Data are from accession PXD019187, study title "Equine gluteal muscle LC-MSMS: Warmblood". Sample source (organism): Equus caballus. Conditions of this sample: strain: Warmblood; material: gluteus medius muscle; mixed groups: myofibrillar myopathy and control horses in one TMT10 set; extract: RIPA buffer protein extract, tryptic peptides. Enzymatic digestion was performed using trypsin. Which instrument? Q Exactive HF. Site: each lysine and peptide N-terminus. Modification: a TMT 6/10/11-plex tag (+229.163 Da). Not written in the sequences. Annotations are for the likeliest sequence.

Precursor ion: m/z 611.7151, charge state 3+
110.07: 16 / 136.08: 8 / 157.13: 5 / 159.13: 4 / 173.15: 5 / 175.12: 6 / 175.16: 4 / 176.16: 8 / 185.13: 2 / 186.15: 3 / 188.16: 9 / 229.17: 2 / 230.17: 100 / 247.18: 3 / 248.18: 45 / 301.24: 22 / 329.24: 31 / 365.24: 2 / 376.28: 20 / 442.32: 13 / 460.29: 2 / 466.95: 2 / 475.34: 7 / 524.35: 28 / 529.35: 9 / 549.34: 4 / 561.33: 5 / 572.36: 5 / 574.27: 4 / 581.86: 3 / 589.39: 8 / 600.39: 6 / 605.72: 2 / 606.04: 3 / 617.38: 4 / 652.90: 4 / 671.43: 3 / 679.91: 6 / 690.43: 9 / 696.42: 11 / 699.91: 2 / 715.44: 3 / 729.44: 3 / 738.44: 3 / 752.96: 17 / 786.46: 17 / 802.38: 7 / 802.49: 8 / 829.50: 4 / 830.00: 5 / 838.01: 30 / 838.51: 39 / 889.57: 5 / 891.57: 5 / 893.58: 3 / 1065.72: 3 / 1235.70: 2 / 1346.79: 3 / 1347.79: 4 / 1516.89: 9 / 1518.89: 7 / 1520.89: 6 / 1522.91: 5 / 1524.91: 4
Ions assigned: {"376.28": "y1", "475.34": "y2", "589.39": "y3", "690.43": "y4", "524.35": "y5(2+)", "581.86": "y6(2+)", "617.38": "y7(2+)", "652.90": "y8(2+)", "696.42": "y9(2+)", "752.96": "y10(2+)", "329.24": "b1", "442.32": "b2", "529.35": "b3", "600.39": "b4", "671.43": "b5", "786.46": "b6", "572.36": "b7(2+)", "679.91": "b9(2+)", "729.44": "b10(2+)", "301.24": "a1", "605.72": "precursor-H2O(3+)", "606.04": "precursor-NH3(3+)", "230.17": "intact tag"}
Ranking: {"VLSAADKTNVK": 0.99}
Modified residues: only the fixed ones; Precursor mass error: -5.7 ppm; Intensity explained: 53%; Backbone bonds with an ion: 10 of 10; Residues the ladder does not order: none